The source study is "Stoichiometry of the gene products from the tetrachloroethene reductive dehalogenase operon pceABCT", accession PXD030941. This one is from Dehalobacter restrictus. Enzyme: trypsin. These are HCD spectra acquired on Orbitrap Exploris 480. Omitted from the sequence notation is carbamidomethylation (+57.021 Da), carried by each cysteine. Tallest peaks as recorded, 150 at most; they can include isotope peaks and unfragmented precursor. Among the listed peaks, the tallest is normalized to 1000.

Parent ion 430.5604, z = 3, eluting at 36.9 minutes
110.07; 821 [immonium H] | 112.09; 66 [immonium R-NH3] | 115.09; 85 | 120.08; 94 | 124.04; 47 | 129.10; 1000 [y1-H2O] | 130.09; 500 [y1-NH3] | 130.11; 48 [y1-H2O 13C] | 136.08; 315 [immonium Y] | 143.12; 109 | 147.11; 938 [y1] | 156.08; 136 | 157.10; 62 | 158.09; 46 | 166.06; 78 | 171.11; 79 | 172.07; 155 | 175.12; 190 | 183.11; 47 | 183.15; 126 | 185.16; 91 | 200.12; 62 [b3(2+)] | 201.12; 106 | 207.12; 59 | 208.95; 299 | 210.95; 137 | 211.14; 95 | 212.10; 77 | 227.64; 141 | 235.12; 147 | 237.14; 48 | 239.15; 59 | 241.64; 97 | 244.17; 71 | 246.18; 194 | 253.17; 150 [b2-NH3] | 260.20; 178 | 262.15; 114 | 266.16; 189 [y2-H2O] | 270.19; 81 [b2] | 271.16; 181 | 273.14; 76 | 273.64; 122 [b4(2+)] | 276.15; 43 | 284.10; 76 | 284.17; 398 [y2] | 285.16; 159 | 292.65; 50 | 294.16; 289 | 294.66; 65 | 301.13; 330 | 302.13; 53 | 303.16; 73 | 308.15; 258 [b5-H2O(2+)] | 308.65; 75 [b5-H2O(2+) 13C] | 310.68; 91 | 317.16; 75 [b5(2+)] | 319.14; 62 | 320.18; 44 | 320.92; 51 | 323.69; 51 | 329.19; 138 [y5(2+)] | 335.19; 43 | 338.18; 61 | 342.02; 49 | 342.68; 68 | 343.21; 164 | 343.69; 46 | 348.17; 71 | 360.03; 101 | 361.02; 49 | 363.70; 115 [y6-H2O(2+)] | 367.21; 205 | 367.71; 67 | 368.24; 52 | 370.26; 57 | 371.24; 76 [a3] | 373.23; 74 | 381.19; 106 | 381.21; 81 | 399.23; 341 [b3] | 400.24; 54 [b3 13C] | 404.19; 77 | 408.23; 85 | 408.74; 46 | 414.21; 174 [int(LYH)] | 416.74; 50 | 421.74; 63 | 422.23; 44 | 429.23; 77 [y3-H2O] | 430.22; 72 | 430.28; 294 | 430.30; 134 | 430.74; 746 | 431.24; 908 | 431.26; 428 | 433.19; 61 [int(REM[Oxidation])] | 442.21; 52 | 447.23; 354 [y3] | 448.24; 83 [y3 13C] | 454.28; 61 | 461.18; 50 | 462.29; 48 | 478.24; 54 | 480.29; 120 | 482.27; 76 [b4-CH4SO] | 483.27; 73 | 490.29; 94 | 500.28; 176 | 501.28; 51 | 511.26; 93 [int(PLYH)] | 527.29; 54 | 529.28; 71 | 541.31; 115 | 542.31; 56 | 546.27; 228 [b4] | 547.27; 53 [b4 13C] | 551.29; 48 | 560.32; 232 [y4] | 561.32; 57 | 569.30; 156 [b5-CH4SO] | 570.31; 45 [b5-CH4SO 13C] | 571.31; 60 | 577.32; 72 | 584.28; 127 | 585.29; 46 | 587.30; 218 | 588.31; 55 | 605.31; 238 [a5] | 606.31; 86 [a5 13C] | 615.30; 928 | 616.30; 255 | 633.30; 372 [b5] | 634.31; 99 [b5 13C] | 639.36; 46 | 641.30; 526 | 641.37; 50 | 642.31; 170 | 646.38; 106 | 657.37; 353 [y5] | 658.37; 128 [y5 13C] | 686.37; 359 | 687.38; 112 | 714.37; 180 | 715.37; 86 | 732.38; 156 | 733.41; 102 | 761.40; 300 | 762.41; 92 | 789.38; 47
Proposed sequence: LREM[Oxidation]SPLYHK (very high)
PTMs: oxidation on M4 | Chemical formula: C57H92N16O16S | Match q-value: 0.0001